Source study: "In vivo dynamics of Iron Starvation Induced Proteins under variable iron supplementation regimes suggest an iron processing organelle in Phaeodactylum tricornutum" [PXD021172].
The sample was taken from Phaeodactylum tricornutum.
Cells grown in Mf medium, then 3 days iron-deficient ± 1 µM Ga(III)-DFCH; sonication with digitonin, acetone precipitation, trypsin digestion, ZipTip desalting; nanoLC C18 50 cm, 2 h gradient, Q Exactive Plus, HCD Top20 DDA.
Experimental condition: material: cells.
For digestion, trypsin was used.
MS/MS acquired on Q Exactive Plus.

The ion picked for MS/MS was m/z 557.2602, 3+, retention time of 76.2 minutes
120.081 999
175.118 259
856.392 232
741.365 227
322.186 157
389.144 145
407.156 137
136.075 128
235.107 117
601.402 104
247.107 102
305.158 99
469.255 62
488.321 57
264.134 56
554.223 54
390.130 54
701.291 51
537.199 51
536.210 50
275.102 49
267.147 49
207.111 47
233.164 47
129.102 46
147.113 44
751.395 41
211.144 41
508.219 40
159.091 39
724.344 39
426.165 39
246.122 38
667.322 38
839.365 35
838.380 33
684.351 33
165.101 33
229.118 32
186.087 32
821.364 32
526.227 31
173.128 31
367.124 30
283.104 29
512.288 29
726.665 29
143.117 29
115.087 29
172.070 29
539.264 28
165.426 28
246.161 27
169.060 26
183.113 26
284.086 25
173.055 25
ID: QYDFFIDGQSFFR
Confidence: almost certain
Explained intensity: 76%
Backbone bonds with an ion: 9 of 12
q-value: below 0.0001
From protein: Uncharacterized protein (PHATRDRAFT_47461, B7G3G2)
Residues: 116-128
Taxon: Phaeodactylum tricornutum
Neutral mass: 1668.759 Da
Order taken from the database: Q1-D3, Q9-S10
Fragment matches: 120.081 imm. F; 136.075 imm. Y; 173.055 internal-DG; 175.118 y1; 186.087 internal-GQ; 207.111 internal-SF-CO; 229.118 internal-ID; 235.107 internal-SF; 264.134 a2; 275.102 b2-NH3; 305.158 y2-NH3; 322.186 y2; 389.144 b3-H2O; 390.130 b3-NH3; 407.156 b3; 426.165 internal-YDF; 469.255 y3; 526.227 a4; 536.210 b4-H2O; 537.199 b4-NH3; 539.264 y4-NH3; 554.223 b4; 667.322 y5-NH3; 684.351 y5; 701.291 b5; 724.344 y6-NH3; 741.365 y6; 838.380 y7-H2O; 839.365 y7-NH3; 856.392 y7